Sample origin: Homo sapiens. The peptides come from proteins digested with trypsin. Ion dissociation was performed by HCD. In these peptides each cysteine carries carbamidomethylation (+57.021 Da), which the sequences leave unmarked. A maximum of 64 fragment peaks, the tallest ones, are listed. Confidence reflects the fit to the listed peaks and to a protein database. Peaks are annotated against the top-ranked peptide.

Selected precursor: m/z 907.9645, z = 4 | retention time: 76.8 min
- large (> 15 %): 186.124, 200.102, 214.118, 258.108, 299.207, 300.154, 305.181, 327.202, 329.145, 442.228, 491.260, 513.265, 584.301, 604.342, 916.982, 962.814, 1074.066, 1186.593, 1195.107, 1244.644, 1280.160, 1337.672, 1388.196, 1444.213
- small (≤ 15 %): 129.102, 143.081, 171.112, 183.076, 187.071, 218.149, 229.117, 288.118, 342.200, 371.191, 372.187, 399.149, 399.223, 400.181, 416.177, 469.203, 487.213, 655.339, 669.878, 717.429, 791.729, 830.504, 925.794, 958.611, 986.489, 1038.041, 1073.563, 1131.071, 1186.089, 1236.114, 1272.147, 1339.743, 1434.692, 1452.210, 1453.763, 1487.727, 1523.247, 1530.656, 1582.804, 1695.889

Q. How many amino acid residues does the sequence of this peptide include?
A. 33 residues.

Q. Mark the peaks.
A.
218.149	y2 +AK
305.181	y3 +S
491.260	y4 +W
604.342	y5 +L
717.429	y6 +L
830.504	y7 +L
958.611	y8 +K
669.878	y11^2 +HQD
1453.763	y12 +D
1582.804	y13 +E
1695.889	y14 +L
916.982	y15^2 +H
1038.041	y17^2 +LE
1073.563	y18^2 +A
1131.071	y19^2 +D
1195.107	y20^2 +Q
1244.644	y21^2 +V
1280.160	y22^2 +A
1337.672	y23^2 +D
1388.196	y24^2 +T
925.794	y24^3
214.118	b2 +[Carbamyl]-GL
327.202	b3 +I
442.228	b4 +D
513.265	b5 +A
584.301	b6 +A
655.339	b7 +A
129.102	y1-H2O
1186.593	y20-NH3^2
186.124	a2
299.207	a3
143.081	internal AA
171.112	internal AV
187.071	internal DA
200.102	internal AQ
229.117	internal ID
258.108	internal DAA
288.118	internal TDA
300.154	internal IDA
329.145	internal DAAA
342.200	internal LID
371.191	internal IDAA
372.187	internal QDK
416.177	internal AQTD

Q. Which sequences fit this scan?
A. {"[Carbamyl]-GLIDAAAAQTDAVQDALEHLEDHQDKLLLWSAK": "confident, 99%"}